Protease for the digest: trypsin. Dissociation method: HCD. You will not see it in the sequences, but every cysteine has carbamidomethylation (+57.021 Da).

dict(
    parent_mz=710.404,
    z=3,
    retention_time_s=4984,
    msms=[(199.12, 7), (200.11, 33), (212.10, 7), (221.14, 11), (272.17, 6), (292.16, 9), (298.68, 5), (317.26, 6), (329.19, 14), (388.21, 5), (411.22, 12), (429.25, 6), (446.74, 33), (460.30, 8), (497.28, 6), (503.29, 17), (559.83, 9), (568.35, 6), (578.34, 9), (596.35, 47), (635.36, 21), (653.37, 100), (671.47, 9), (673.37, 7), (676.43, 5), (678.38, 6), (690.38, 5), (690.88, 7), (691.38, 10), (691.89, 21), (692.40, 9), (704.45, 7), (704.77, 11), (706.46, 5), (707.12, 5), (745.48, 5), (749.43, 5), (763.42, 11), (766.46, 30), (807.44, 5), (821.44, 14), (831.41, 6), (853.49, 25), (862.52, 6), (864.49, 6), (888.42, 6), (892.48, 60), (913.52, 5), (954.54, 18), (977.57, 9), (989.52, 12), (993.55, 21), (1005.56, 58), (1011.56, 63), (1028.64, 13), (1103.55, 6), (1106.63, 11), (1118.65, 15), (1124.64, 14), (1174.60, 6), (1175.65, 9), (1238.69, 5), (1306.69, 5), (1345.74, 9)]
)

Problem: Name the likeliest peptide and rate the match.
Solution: [+43.0058]-RPPALGWALLGTSLGPGLGPR 99%

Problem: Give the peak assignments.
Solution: y7 653.37, y11 1011.56, b8 892.48, b9 1005.56, y6 596.35, b8 2+ 446.74, b1 200.11, y8 766.46, y9 853.49, y11-H2O 993.55, b6 635.36, y10 954.54, b9 2+ 503.29, b10 1118.65, b7 821.44, y12 1124.64, y3 329.19, b7 2+ 411.22, y12-H2O 1106.63, b13-H2O 1345.74, a9 977.57, b5 578.34, b10 2+ 559.83, GPG internal 212.10, b13-H2O 2+ 673.37, y11-H2O 2+ 497.28, y2 272.17, a8 864.49, y6 2+ 298.68, y8-NH3 749.43, b16-NH3 2+ 807.44

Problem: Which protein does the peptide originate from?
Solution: Peroxisomal ATPase PEX6 (PEX6, Q13608), residues 99 to 119.